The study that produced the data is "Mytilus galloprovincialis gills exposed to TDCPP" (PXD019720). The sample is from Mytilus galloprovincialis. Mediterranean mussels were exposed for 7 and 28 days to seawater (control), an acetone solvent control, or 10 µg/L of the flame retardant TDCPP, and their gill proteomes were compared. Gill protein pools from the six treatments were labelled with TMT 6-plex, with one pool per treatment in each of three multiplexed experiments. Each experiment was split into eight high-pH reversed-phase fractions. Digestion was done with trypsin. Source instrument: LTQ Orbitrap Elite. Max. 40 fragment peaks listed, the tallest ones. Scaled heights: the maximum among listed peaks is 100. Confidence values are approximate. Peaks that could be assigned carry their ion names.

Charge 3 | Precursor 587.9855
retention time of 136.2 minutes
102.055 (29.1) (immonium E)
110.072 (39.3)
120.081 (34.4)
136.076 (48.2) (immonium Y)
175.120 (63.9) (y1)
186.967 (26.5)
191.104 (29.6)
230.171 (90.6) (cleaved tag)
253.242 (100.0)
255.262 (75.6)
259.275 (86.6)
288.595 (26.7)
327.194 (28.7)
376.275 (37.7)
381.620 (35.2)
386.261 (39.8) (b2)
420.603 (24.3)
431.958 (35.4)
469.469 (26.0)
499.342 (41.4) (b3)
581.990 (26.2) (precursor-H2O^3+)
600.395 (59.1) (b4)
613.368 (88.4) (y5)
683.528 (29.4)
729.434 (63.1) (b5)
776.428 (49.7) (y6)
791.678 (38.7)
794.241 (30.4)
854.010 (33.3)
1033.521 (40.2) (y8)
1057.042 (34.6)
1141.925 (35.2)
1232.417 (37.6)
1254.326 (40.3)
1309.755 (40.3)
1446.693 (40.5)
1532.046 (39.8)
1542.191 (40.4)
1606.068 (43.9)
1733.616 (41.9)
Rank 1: (+229.16)-GVLTEPC(+57.02)YPEIVR [99%]
Mods: a TMT 6/10/11-plex tag on the N-terminus and carbamidomethylation on C7
Molecular formula: C76[13C]4H129N18[15N]O23S
Mass error: +0.7 ppm
Intensity explained: 36%
Backbone bonds with an ion: 7 of 12
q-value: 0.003
Source protein: Serine/threonine-protein phosphatase 2A regulatory subunit B (MGAL_10B047844, A0A8B6FBA1)
Position in protein: 101-113
Organism: Mytilus galloprovincialis
Observed mass: 1760.935 Da
Residues the ladder does not order: G1-V2, P6-C7, P9-V12